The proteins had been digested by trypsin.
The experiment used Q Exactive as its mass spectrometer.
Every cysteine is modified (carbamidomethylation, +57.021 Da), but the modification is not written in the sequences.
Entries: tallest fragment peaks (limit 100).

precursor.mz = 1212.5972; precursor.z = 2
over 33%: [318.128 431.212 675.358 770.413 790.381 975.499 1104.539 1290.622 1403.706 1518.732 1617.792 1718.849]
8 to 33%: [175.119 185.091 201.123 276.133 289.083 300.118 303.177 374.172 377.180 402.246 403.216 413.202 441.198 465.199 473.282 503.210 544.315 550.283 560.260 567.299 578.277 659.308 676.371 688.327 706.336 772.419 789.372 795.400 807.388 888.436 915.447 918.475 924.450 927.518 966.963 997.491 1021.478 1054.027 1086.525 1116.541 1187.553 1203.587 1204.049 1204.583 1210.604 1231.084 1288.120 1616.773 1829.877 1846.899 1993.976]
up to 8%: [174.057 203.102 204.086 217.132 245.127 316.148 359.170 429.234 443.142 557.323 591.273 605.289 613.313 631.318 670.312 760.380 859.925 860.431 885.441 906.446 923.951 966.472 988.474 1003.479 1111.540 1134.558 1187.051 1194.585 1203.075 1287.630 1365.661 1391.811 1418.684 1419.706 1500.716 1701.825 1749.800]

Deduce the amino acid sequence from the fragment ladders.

A precursor at m/z 1212.5972 with charge 2+ means a neutral mass of 2423.180 Da.

y series | from C-terminus | start H2O + H+ (19.018):
y1 175.119: +156.101 = R
y2 303.177: +128.058 = Q
y3 402.246: +99.069 = V
y4 473.282: +71.036 = A
y5 544.315: +71.033 = A
y6 675.358: +131.043 = M
y7 790.381: +115.023 = D
y8 918.475: +128.094 = K
y9 975.499: +57.024 = G
y10 1104.539: +129.040 = E
y11 1290.622: +186.083 = W
y12 1403.706: +113.084 = L/I
y13 1518.732: +115.026 = D
y14 1617.792: +99.060 = V
y15 1718.849: +101.057 = T
y16 1846.899: +128.050 = Q
y17 1993.976: +147.077 = F
From the final y ion to the full peptide (MH+): 430.21 = a gap, not read here

The b series goes from the N-terminus, and its starting value is a proton (1.007):
b2 203.102: +202.095 = a gap that may be A + M, or T + T (this step gives no order)
b3 318.128: +115.026 = D
b4 431.212: +113.084 = L/I
b5 578.277: +147.065 = F
b6 706.336: +128.059 = Q
b7 807.388: +101.052 = T
b8 906.446: +99.058 = V
b9 1021.478: +115.032 = D
b10 1134.558: +113.080 = L/I

These singly charged ions give only part of the sequence: {202.095}DLFQTVDLWEGKDMAAVQR. Mass does not tell L from I, so L stands for either.

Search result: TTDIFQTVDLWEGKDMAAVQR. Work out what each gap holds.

202.095 = TT (calculated 202.095)
The peptide's calculated mass is 2423.179 Da.

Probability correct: 0.99
Fragment ions: 175.119 -> y1+ +R | 303.177 -> y2+ +Q | 402.246 -> y3+ +V | 473.282 -> y4+ +A | 544.315 -> y5+ +A | 675.358 -> y6+ +M | 790.381 -> y7+ +D | 918.475 -> y8+ +K | 975.499 -> y9+ +G | 1104.539 -> y10+ +E | 1290.622 -> y11+ +W | 1403.706 -> y12+ +L | 1518.732 -> y13+ +D | 1617.792 -> y14+ +V | 1718.849 -> y15+ +T | 859.925 -> y15++ | 1846.899 -> y16+ +Q | 923.951 -> y16++ | 1993.976 -> y17+ +F | 997.491 -> y17++ | 1054.027 -> y18++ +I | 1111.540 -> y19++ +D | 203.102 -> b2+ +TT | 318.128 -> b3+ +D | 431.212 -> b4+ +I | 578.277 -> b5+ +F | 706.336 -> b6+ +Q | 807.388 -> b7+ +T | 906.446 -> b8+ +V | 1021.478 -> b9+ +D | 1134.558 -> b10+ +L | 1749.800 -> b15+ | 1086.525 -> y10-H2O+ | 1500.716 -> y13-H2O+ | 1701.825 -> y15-NH3+ | 1829.877 -> y16-NH3+ | 915.447 -> y16-NH3++ | 988.474 -> y17-H2O++ | 185.091 -> b2-H2O+ | 300.118 -> b3-H2O+ | 413.202 -> b4-H2O+ | 560.260 -> b5-H2O+ | 688.327 -> b6-H2O+ | 789.372 -> b7-H2O+ | 888.436 -> b8-H2O+ | 1003.479 -> b9-H2O+ | 1116.541 -> b10-H2O+ | 1616.773 -> b14-H2O+ | 403.216 -> a4+ | 550.283 -> a5+ | 1203.587 -> p-H2O++ | 201.123 -> TV internal | 276.133 -> FQ internal | 316.148 -> TVD internal | 359.170 -> FQT-H2O internal | 377.180 -> FQT internal | 429.234 -> TVDL internal | 860.431 -> y15++ isotope | 924.450 -> y16++ isotope